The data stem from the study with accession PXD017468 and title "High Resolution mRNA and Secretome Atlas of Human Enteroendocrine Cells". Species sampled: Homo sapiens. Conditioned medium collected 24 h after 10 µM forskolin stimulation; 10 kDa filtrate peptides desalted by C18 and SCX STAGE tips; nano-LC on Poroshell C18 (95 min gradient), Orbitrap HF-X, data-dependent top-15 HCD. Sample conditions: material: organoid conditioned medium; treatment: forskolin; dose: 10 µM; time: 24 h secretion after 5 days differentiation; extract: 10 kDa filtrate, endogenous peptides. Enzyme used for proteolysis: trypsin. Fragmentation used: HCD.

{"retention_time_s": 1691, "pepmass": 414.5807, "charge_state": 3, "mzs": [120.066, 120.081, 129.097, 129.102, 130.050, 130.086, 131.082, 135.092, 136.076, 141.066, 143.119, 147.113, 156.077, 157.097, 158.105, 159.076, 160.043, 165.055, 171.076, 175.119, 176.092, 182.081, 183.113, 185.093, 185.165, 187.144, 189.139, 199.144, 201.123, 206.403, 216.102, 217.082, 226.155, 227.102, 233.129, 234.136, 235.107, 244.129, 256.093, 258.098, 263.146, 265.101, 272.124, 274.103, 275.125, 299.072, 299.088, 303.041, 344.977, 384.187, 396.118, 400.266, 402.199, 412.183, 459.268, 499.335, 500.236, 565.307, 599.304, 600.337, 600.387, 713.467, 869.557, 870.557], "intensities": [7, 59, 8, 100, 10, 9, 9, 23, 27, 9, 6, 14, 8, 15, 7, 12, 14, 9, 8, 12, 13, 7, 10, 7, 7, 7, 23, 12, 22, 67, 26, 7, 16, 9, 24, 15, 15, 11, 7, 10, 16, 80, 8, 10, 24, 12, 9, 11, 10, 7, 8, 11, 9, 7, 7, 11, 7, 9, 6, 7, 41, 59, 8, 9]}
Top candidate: VGTDGVITVKRP, 0.99
Mods: none | Molecular formula: C54H96N16O17 | Calculated monoisotopic mass: 1240.7139 Da | Precursor mass error: +5.1 ppm | Share of listed intensity explained: 26% | Backbone bonds with an ion: 6 of 11 | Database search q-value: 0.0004 | Taxon: Homo sapiens | Neutral mass: 1240.720 Da | Termini: one end was not made by the enzyme | Stretches of unproven order: V1-G2, T3-D4, G5-V6, K10-P12
Fragment ions:
| m/z | ion |
|---|---|
| 400.266 | y(3) |
| 499.335 | y(4) |
| 600.387 | y(5) |
| 713.467 | y(6) |
| 869.557 | y(8) |
| 157.097 | b(2) |
| 412.183 | b(5)-H2O |
| 129.102 | a(2) |
| 256.093 | internal-GTD-H2O |
| 272.124 | internal-DGV |
| 274.103 | internal-GTD |